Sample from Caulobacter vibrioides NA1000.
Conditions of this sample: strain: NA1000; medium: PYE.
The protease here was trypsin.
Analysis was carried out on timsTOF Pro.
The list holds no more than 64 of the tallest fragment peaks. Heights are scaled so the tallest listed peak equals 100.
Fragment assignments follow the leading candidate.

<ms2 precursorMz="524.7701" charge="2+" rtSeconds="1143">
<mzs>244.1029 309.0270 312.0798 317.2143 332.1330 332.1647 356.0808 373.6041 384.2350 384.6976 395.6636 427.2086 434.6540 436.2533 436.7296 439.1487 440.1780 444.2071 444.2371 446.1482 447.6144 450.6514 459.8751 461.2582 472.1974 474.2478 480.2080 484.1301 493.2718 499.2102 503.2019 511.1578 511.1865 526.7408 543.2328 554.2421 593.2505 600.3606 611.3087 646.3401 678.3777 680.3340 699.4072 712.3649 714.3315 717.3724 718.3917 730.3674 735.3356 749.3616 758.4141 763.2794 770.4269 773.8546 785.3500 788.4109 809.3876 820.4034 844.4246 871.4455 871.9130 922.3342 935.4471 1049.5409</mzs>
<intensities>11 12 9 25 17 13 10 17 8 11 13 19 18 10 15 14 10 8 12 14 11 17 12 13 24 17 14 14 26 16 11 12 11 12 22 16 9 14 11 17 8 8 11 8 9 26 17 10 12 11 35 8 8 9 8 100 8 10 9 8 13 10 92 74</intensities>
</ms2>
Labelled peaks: y3 317.2143; b3 332.1647; y6 646.3401; y7 717.3724; y8 788.4109; y9-CH4SO 871.4455; y9 935.4471
Peptide: LM(+15.99)AADDVVAK (0.99)
Chemical formula: C44H77N11O16S
Calculated monoisotopic mass: 1047.5270 Da
Error: -1.3 ppm
Share of listed intensity explained: 26%
Backbone bonds with an ion: 5 of 9
Neutral mass: 1047.526 Da
Stretches of unproven order: D5-V7, V8-K10